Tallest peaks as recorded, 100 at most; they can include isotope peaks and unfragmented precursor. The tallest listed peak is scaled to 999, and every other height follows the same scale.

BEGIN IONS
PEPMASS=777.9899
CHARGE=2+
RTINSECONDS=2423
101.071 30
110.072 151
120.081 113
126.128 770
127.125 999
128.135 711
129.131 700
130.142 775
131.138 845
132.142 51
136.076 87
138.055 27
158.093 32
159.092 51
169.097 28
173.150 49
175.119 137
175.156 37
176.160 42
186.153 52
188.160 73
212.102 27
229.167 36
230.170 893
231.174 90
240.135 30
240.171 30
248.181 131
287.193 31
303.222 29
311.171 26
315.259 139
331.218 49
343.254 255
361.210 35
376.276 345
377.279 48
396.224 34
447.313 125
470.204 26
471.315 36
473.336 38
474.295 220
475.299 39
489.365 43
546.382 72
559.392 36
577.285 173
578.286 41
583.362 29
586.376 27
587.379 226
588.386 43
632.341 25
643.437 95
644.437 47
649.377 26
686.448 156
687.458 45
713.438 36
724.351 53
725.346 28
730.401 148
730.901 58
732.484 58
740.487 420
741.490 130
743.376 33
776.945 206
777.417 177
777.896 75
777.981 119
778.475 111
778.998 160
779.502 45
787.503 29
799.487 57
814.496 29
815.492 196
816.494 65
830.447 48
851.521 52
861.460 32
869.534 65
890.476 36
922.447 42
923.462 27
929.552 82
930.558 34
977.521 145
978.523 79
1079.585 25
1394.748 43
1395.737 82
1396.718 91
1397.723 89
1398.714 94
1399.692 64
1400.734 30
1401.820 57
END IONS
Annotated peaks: 126.128 = tag reporter, 127.125 = tag reporter, 128.135 = tag reporter, 129.131 = tag reporter, 130.142 = tag reporter, 131.138 = tag reporter, 132.142 = tag reporter 13C, 230.170 = tag ion, 231.174 = tag ion 13C, 315.259 = a1, 343.254 = b1, 376.276 = y1, 377.279 = y1 13C, 447.313 = y2, 474.295 = b2, 475.299 = b2 13C, 546.382 = y3, 587.379 = b3, 588.386 = b3 13C, 643.437 = y4, 644.437 = y4 13C, 686.448 = b4, 740.487 = y5, 741.490 = y5 13C, 815.492 = b5, 816.494 = b5 13C, 851.521 = y6-H2O, 869.534 = y6
Putative peptide: (tmt)-IMLVEPPVAK(tmt) (99%)
Formula: C67[13C]8H129N13[15N]2O17S | Error: +2.0 ppm | Matched intensity: 66% | Bond coverage: 9 of 9 | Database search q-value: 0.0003 | Source protein: Protein SON (SON, P18583) | Species: Homo sapiens

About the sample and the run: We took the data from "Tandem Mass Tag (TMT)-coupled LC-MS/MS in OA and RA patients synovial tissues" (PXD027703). Sample origin: Homo sapiens. Protease: trypsin. Mass spectrometer Q Exactive, fragmentation HCD.